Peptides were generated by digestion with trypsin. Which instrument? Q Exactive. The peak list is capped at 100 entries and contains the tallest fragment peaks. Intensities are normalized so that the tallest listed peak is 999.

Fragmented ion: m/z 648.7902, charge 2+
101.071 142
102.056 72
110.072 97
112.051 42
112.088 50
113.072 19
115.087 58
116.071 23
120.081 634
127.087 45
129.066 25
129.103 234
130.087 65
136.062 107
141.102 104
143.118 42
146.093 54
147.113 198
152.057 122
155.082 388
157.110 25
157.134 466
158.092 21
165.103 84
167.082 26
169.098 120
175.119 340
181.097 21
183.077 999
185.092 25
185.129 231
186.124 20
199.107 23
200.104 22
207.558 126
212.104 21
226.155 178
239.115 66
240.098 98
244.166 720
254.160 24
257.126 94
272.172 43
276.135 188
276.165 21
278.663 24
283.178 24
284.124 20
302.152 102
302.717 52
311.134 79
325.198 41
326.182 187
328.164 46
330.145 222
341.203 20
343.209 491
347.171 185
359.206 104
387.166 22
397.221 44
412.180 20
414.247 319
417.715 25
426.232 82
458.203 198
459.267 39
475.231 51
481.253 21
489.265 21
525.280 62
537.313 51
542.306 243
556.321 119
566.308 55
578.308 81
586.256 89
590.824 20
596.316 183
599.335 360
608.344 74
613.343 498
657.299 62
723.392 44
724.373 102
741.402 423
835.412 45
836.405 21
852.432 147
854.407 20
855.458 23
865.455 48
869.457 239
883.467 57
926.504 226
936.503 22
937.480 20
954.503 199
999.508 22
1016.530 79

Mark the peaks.
y1 +R (175.119), y3 +PA (343.209), y4 +A (414.247), y5 +Q (542.306), y6 +A (613.343), y7 +Q (741.402), y8 +Q (869.457), y9 +F (1016.530), y1-H2O (157.110), y1-NH3 (158.092), y3-H2O (325.198), y3-NH3 (326.182), y4-NH3 (397.221), y5-NH3 (525.280), y6-NH3 (596.316), y7-NH3 (724.373), y8-NH3 (852.432), y9-NH3 (999.508), b2-H3PO4 (183.077), b3-H3PO4 (330.145), b4-H3PO4 (458.203), b6-H3PO4 (657.299), int(AP-CO) (141.102), int(AP) (169.098), int(QA) (200.104), int(QQ) (257.126), int(FQ) (276.135), int(QQA) (328.164), int(AFQ) (347.171), int(AFQQ) (475.231), immonium Q (101.071), immonium R-NH3 (112.088), immonium F (120.081)

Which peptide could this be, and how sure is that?
[Acetyl]-S[Phospho]AFQQAQAPAR
Conf.: 99%